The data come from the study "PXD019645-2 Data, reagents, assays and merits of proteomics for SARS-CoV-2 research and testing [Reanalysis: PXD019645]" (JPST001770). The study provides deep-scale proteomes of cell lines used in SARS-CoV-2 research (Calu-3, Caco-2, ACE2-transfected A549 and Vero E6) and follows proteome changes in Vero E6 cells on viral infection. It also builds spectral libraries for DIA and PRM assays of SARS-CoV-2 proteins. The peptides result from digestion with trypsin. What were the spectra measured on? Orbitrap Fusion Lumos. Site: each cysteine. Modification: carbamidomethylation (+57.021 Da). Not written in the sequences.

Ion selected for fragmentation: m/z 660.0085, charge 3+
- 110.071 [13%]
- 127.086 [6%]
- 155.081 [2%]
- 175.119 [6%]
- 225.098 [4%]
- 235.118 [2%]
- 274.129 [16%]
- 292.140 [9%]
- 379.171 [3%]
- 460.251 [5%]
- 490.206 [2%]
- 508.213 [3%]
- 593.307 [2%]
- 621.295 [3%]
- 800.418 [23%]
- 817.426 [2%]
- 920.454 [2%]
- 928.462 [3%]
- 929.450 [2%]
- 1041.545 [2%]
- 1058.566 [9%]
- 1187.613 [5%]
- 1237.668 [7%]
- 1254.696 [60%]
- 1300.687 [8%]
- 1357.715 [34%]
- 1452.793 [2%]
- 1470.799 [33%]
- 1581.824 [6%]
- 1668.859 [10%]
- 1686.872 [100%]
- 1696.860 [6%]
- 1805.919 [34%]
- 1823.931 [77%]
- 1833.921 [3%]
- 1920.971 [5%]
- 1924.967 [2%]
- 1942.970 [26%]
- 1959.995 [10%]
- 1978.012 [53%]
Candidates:
- GPHSELGLELQGGSRPTSR, secure
Formula: C82H136N28O29
Theoretical neutral mass: 1977.0028 Da
Precursor error: +0.4 ppm
Order taken from the database: L10-Q11, G12-R15, P16-S18
Peak identities:
  110.071 imm(H)
  127.086 a2
  155.081 b2
  175.119 y1
  225.098 int. HS
  235.118 int. PH
  274.129 b3-H2O
  292.140 b3
  379.171 b4
  460.251 y4
  490.206 b5-H2O
  508.213 b5
  593.307 a6
  621.295 b6
  800.418 y15^2+
  817.426 y8
  928.462 y9-NH3
  1041.545 y10-NH3
  1058.566 y10
  1187.613 y11
  1300.687 y12
  1357.715 y13
  1452.793 y14-H2O
  1470.799 y14
  1581.824 y15-H2O
  1668.859 y16-H2O
  1686.872 y16
  1805.919 y17-H2O
  1823.931 y17
  1920.971 y18
  1978.012 prec